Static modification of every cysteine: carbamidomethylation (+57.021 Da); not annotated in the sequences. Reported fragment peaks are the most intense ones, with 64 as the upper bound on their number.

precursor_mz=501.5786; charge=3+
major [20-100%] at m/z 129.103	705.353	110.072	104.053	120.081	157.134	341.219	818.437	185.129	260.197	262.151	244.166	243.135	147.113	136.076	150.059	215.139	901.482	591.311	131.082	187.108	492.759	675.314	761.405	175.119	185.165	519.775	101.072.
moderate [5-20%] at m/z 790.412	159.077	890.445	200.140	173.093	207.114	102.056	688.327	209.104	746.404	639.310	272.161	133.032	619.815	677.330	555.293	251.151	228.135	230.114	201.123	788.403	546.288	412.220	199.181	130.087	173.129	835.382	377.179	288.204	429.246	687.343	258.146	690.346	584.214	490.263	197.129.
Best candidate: ASSFFKDDYTPPK
Estimated confidence: moderate
Fragment ions: 120.081 (imm F), 129.103 (y1-H2O), 130.087 (y1-NH3), 131.082 (a2), 136.076 (imm Y), 147.113 (y1), 159.077 (b2), 244.166 (y2), 341.219 (y3), 835.382 (y7)

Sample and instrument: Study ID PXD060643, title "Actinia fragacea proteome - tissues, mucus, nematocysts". The specimen is from Actinia fragacea. Conditions of this sample: extract: SDT buffer protein extract, trypsin digest. The enzyme used for digestion was trypsin. Fragment spectra were generated by HCD and measured on Q Exactive HF.